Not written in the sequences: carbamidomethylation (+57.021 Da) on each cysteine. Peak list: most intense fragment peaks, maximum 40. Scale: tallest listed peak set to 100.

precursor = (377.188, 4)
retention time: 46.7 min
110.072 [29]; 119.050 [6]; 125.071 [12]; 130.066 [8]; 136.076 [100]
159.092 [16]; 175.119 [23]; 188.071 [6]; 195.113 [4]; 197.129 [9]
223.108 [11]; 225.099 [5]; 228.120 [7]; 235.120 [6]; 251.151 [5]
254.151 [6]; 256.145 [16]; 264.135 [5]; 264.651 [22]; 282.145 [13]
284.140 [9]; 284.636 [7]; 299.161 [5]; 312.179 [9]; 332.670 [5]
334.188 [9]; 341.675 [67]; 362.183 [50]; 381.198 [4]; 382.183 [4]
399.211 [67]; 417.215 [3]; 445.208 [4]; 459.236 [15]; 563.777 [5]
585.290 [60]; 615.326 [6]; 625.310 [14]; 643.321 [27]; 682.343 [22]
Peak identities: 175.12 y1, 312.18 y2, 399.21 y3, 585.29 y4, 682.34 y5, 341.68 y5^2, 228.12 y5^3, 563.78 y9^2, 381.20 y3-H2O, 382.18 y3-NH3, 284.64 y4-NH3^2, 332.67 y5-H2O^2, 362.18 b3-H2O, 459.24 b4-H2O, 643.32 b6-H2O, 195.11 internal-PP, 225.10 internal-SH, 235.12 internal-HP, 251.15 internal-LH, 256.15 internal-PW-CO, 264.14 internal-PPS-H2O, 282.15 internal-PPS, 284.14 internal-PW, 445.21 internal-PPSY, 110.07 imm(H), 136.08 imm(Y), 159.09 imm(W)
Putative peptide: ELHPPSYPWSHR
Assignment confidence: 0.99
PTMs: none
Molecular formula: C70H96N20O18
Calculated mass: 1504.7211 Da
Matched intensity: 83%
Bonds covered: 6 of 11
From protein: Cytochrome c1, heme protein, mitochondrial (CYC1, P08574)
Residues: 88-99
Measured neutral mass: 1504.723 Da
Residues the ladder does not order: E1-H3, P4-Y7

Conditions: The specimen is from Homo sapiens. Sample details: material: kidney tissue; method: LC-MS/MS, Q Exactive HF. Fragmentation used: HCD.